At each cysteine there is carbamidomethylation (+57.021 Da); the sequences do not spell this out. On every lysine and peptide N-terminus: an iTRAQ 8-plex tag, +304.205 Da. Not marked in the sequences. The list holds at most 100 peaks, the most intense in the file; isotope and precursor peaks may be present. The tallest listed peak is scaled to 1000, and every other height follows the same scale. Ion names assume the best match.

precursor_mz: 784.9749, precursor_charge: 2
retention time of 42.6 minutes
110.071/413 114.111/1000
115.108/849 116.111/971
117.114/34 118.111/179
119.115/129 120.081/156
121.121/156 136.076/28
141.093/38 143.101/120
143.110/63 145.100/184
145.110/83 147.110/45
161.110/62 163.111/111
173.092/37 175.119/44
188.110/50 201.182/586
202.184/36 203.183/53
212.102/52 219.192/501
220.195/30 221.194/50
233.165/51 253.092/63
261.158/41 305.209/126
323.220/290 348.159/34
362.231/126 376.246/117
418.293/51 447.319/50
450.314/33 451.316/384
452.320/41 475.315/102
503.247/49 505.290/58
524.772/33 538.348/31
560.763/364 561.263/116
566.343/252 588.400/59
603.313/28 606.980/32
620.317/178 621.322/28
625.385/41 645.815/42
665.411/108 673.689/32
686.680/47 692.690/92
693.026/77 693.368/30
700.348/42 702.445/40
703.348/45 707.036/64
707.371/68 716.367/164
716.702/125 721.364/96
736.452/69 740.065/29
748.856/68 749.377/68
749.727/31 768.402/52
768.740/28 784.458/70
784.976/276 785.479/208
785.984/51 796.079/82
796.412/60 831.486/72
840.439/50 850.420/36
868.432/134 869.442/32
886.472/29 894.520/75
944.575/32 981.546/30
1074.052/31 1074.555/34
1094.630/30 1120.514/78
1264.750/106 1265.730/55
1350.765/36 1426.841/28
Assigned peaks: 451.316 [y1 +K], 538.348 [y2 +S], 625.385 [y3 +S], 981.546 [y6 +NEL], 1094.630 [y7 +L], 362.231 [b1 +G], 475.315 [b2 +I], 588.400 [b3 +L], 702.445 [b4 +N], 831.486 [b5 +E], 944.575 [b6 +L], 447.319 [a2], 784.976 [p(2+)], 305.209 [intact tag], 114.111 [reporter ion], 115.108 [reporter ion], 116.111 [reporter ion], 117.114 [reporter ion], 118.111 [reporter ion], 119.115 [reporter ion], 121.121 [reporter ion], 452.320 [y1 isotope], 785.479 [p(2+) isotope], 785.984 [p(2+) 2nd isotope]
Suggested sequence: GILNELSSK
Confidence: fairly high
Modified residues: only the fixed ones; Mass error: -2.7 ppm; Bond coverage: 8 of 8; Precursor neutral mass: 1567.935 Da

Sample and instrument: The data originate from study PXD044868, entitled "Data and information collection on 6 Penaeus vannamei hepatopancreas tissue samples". Sample origin: Penaeus vannamei. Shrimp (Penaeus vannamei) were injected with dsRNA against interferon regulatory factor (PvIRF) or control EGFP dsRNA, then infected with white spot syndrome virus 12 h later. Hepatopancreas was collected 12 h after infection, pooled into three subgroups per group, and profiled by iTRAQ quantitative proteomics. Sample details: material: hepatopancreas; treatment: white spot syndrome virus infection; time: 12 h post infection. Proteolytic enzyme: trypsin. The instrument was Q Exactive HF.